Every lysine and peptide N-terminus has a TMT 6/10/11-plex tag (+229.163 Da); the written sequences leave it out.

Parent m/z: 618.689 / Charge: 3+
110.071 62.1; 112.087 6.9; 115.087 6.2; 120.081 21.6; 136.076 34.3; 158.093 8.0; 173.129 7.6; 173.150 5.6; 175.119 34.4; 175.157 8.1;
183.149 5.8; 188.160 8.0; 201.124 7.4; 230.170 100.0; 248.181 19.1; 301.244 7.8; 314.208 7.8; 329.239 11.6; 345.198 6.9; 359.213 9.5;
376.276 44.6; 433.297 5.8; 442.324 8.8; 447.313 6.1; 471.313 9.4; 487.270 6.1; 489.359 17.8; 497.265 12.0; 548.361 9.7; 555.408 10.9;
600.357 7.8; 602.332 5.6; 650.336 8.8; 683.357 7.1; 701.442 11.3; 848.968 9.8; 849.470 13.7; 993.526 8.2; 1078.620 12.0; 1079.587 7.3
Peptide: EQYFSLRPDLK (99%)
PTMs: only the fixed ones
Molecular formula: C80[13C]8H138N18[15N]2O23
Share of listed intensity explained: 45%
Backbone bonds with an ion: 6 of 10
From protein: Polypeptide N-acetylgalactosaminyltransferase 11 (GALNT11, Q8NCW6)
Species: Homo sapiens
Neutral mass: 1853.045 Da
Stretches of unproven order: F4-R7, P8-D9
Matched peaks:
mz,ion
230.170,tag ion
376.276,y1
136.076,imm(Y)
120.081,imm(F)
489.359,y2
701.442,y4
359.213,b1
650.336,b3
683.357,b9^2
112.087,imm(R-NH3)
487.270,b2

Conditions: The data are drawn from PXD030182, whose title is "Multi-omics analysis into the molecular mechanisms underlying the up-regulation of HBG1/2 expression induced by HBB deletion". Organism: Homo sapiens. Sample conditions: strain: HUDEP2; material: cells; mixed conditions: wild type and HBB knockout. Enzyme used for proteolysis: trypsin. Fragmentation by HCD; spectra measured on LTQ Orbitrap.